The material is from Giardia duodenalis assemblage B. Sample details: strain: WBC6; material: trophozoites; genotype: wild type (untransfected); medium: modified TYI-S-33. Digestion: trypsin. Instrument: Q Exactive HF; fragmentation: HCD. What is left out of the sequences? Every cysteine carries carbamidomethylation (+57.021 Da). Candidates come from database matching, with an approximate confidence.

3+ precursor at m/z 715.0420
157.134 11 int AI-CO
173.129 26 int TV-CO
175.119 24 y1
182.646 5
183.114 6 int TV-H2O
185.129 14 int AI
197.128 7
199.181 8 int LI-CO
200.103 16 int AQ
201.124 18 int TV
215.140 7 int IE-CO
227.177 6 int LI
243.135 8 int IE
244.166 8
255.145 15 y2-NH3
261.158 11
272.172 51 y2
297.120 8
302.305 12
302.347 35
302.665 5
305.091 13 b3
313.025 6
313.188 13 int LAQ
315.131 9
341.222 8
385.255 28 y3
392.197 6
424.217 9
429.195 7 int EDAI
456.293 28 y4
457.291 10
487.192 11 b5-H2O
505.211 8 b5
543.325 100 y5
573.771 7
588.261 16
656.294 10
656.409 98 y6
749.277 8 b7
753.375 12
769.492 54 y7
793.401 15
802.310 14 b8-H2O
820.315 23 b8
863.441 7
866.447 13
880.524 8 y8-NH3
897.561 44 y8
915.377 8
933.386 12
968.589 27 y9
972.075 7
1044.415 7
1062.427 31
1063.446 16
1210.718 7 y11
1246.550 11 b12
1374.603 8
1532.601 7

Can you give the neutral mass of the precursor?
Applying (m/z − 1.00728) × 3 yields 2142.104 Da.

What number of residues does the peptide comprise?
Residue count: 20.

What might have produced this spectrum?
SGCTVEDAIELAQLISALPR, 99%

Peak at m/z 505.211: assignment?
m/z: 505.211 | Ion: b5 | Description: the first 5 residues (SGCTV), charge 1+

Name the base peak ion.
The ion observed at m/z 543.325 is y5. It represents the last 5 residues (SALPR), charge 1+.

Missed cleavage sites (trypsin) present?
It has none.